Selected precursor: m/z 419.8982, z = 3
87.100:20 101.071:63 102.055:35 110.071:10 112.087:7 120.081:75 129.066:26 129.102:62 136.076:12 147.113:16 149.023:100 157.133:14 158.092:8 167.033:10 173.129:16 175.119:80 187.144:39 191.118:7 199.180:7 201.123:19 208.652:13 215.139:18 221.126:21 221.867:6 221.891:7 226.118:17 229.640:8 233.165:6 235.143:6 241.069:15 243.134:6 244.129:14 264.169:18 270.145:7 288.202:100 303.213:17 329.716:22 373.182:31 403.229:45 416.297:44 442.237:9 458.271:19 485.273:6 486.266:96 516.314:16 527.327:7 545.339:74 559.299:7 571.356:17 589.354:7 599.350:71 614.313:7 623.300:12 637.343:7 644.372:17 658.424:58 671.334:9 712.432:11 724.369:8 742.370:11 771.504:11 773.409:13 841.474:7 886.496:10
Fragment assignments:
| m/z | ion |
|---|---|
| 101.071 | a(2) |
| 102.055 | E immonium |
| 112.087 | R-NH3 immonium |
| 129.066 | b(2) |
| 158.092 | y(1)-NH3 |
| 175.119 | y(1) |
| 288.202 | y(2) |
| 403.229 | y(3) |
| 485.273 | b(5) |
| 516.314 | y(4) |
| 614.313 | b(6) |
| 644.372 | y(6) |
| 671.334 | b(7) |
| 742.370 | b(8) |
| 773.409 | y(7) |
| 886.496 | y(8) |
Peptide candidates: {"GADKIEGAIDIR": "confident, 99%"}
Matched intensity: 29%
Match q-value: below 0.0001
From protein: 1-phosphatidylinositol 4,5-bisphosphate phosphodiesterase gamma-1 (PLCG1, P19174)
Residues: 65-76
Measured neutral mass: 1256.673 Da
Residues whose order the peaks leave open: G1-A2, D3-K4

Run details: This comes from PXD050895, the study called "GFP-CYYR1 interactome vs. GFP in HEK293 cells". The sample was obtained from Homo sapiens. GFP-Trap pull-down from transfected HEK293 lysates, on-bead trypsin/LysC digestion, C18 StageTip desalting; nanoLC (50 cm C18, 91 min gradient) on Q Exactive HF-X, data-dependent top-20 HCD, label-free quantification. Sample conditions: strain: HEK293; material: cell lysate; extract: GFP-Trap affinity pull-down. The proteins were cleaved with trypsin. Fragmentation was carried out by HCD, with Q Exactive HF-X as the instrument.